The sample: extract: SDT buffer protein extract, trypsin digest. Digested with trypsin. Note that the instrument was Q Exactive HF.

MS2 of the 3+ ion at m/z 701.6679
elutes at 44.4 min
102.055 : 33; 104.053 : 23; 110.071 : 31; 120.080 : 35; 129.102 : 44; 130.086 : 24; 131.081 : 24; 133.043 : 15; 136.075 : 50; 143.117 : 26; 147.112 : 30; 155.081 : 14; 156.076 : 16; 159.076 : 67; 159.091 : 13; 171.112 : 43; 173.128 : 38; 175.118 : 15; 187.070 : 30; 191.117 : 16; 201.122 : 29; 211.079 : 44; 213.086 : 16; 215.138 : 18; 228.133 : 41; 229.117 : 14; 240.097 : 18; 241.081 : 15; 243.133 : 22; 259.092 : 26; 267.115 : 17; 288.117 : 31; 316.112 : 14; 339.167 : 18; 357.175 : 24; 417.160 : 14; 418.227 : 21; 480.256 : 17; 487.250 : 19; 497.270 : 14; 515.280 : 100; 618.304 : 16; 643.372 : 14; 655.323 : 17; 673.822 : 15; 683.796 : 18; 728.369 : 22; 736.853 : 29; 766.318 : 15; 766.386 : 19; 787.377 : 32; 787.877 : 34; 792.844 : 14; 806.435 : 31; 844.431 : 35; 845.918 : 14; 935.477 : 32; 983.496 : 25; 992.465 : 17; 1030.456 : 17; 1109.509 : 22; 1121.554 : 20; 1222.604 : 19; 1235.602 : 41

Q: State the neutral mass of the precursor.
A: 2101.982 Da, obtained as 3 × (m/z − 1.00728).

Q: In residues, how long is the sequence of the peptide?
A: 18 residues long.

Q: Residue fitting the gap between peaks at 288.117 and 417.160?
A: The step is 129.043; glutamate (E) has residue mass 129.043 and matches it.

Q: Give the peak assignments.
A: y(1) +K = 147.112 | y(4) +PSS = 418.227 | y(5) +P = 515.280 | y(6) +K = 643.372 | y(7) +Y = 806.435 | y(8) +E = 935.477 | y(9) +W = 1121.554 | y(10) +T = 1222.604 | y(11)²⁺ +S = 655.323 | y(12)²⁺ +Y = 736.853 | y(13)²⁺ +T = 787.377 | b(2) +TG = 159.076 | b(3) +E = 288.117 | b(4) +E = 417.160 | y(1)-H2O = 129.102 | y(1)-NH3 = 130.086 | y(5)-H2O = 497.270 | y(17)-H2O²⁺ = 992.465 | a(2) = 131.081 | int GEE = 316.112 | immonium E = 102.055 | immonium Y = 136.075 | immonium W = 159.091 | y(13)²⁺+i = 787.877

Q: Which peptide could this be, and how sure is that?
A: TGEELTYSTWEYKPPSSK
Conf.: 99%

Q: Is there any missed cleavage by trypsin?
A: There are none.

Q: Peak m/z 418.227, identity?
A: m/z 418.227 is due to y(4), that is, the last 4 residues (PSSK), charge 1+.

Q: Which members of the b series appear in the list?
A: b2, b3 and b4.